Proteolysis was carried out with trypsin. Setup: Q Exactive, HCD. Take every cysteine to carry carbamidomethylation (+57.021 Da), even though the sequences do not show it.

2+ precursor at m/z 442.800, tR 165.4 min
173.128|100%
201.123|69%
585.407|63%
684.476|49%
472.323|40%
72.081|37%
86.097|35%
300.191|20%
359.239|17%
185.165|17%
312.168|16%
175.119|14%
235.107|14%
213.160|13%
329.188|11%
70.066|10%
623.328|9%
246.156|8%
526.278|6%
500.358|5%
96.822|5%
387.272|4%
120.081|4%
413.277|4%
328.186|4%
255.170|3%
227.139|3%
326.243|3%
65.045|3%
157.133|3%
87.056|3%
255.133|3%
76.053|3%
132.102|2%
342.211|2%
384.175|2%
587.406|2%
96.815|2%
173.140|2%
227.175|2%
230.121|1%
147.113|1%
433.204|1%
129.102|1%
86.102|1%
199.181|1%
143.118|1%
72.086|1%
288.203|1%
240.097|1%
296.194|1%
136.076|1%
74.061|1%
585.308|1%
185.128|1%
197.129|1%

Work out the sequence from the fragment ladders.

The precursor, m/z 442.800 with charge state 2+, has neutral mass 883.585 Da.

y series, C-terminal residue first, counted from water plus a proton (19.018):
y1 175.119: +156.101 = R
y2 288.203: +113.084 = L/I
y3 359.239: +71.036 = A
y4 472.323: +113.084 = L/I
y5 585.407: +113.084 = L/I
y6 684.476: +99.069 = V
Whole peptide (MH+) minus the last y ion: 200.12 = a gap that could be L/I + S, or T + V

Series: b; read from: N-terminus; start: a proton (1.007):
b2 201.123: +200.116 = a gap that could be L/I + S, or T + V
b3 300.191: +99.068 = V
b4 413.277: +113.086 = L/I

That gives [200.116 Da]VLLALR; these steps do not settle the rest. Each L may be isoleucine.

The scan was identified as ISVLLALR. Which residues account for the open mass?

IS accounts for the 200.116 gap (calc. 200.116).
Its calculated mass is 883.585 Da, and the precursor gives 883.585.

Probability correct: 99%
Labelled peaks: y1 (175.119); y2 (288.203); y3 (359.239); y4 (472.323); y5 (585.407); y6 (684.476); b2 (201.123); b3 (300.191); b4 (413.277); y3-NH3 (342.211); a2 (173.128); int. LA-CO (157.133); int. LA (185.128); int. VL-CO (185.165); int. LL-CO (199.181); int. VL (213.160); int. LL (227.175); int. VLL (326.243); immonium V (72.081); immonium L/I (86.097)